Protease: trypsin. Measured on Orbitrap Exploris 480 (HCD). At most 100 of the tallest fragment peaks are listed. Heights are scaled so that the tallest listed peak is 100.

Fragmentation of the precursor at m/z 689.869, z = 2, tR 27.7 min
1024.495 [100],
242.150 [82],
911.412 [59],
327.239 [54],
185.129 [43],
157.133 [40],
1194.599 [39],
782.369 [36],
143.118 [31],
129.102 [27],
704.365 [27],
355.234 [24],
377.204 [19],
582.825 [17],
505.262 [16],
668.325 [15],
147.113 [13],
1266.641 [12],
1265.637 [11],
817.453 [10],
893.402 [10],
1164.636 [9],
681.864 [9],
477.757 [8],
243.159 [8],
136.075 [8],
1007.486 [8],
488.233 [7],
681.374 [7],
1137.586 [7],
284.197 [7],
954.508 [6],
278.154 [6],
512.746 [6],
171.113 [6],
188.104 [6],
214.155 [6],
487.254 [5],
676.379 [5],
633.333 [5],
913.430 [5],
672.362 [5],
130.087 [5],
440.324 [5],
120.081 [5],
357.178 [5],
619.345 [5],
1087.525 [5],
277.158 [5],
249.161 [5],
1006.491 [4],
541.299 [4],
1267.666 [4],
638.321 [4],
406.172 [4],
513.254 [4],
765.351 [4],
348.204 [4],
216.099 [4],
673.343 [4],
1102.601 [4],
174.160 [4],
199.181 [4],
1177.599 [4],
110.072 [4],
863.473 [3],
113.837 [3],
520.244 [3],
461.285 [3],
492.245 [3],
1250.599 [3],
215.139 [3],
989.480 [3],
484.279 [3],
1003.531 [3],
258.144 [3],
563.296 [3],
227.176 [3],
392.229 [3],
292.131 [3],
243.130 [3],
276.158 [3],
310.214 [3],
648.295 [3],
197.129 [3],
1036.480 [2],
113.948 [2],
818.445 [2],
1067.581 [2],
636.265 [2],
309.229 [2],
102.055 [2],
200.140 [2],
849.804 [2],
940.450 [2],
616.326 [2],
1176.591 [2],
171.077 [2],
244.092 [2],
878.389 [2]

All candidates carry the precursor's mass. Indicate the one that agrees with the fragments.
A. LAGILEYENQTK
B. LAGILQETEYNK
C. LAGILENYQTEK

C, peptide LAGILENYQTEK. In terms of matched b and y ions, the counts are 12 for A, 11 for B and 15 for C.

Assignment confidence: secure
Annotation:
| m/z | ion |
|---|---|
| 102.055 | immonium E |
| 129.102 | y1-18 |
| 130.087 | y1-17 |
| 136.075 | immonium Y |
| 143.118 | int GI-28 |
| 147.113 | y1 |
| 157.133 | a2 |
| 171.113 | int GI |
| 185.129 | b2 |
| 199.181 | int IL-28 |
| 214.155 | a3 |
| 216.099 | int EN-28 |
| 227.176 | int IL |
| 242.150 | b3 |
| 244.092 | int EN |
| 258.144 | y2-18 |
| 276.158 | y2 |
| 284.197 | int GIL |
| 292.131 | int YQ |
| 327.239 | a4 |
| 355.234 | b4 |
| 357.178 | int LEN |
| 377.204 | y3 |
| 406.172 | int NYQ |
| 487.254 | y4-18 |
| 488.233 | y4-17 |
| 505.262 | y4 |
| 512.746 | y8^2+ |
| 520.244 | int LENY |
| 668.325 | y5 |
| 782.369 | y6 |
| 893.402 | y7-18 |
| 911.412 | y7 |
| 1006.491 | y8-18 |
| 1024.495 | y8 |
| 1137.586 | y9 |
| 1176.591 | y10-18 |
| 1194.599 | y10 |
| 1265.637 | y11 |
| 1266.641 | y11 isotope |